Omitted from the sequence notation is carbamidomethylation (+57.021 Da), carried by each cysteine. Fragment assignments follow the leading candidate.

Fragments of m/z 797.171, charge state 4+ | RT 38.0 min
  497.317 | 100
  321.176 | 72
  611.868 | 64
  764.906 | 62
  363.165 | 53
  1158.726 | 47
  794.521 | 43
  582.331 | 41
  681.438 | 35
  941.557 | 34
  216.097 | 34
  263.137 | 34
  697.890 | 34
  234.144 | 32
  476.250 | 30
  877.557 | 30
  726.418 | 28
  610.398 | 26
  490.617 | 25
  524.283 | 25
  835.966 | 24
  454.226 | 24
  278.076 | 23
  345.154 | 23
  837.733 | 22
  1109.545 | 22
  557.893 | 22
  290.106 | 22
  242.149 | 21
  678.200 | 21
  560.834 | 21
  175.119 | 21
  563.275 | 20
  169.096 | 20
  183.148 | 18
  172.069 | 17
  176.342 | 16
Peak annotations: 497.317 y4+, 611.868 y11++, 1158.726 y11-CH4SO+, 794.521 y7+, 681.438 y6+, 941.557 y8+, 697.890 y13++, 877.557 y8-CH4SO+, 610.398 y5+, 835.966 y15++, 175.119 y1+
Peptide candidates: {"ISKNESPSSSSNVVVYLGDPALM(+15.99)LAIPKPR": 0.90}
Molecular formula: C140H233N37O45S | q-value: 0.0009 | Protein match: Gingipain domain-containing protein (Fjoh_1556, A5FJM8)

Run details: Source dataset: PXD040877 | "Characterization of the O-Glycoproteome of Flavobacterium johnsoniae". The material is from Flavobacterium johnsoniae UW101. The sample: strain: UW101; material: soluble fraction; extract: SDS-PAGE gel bands, trypsin digest. Proteins were digested with trypsin. Run on Orbitrap Fusion Lumos.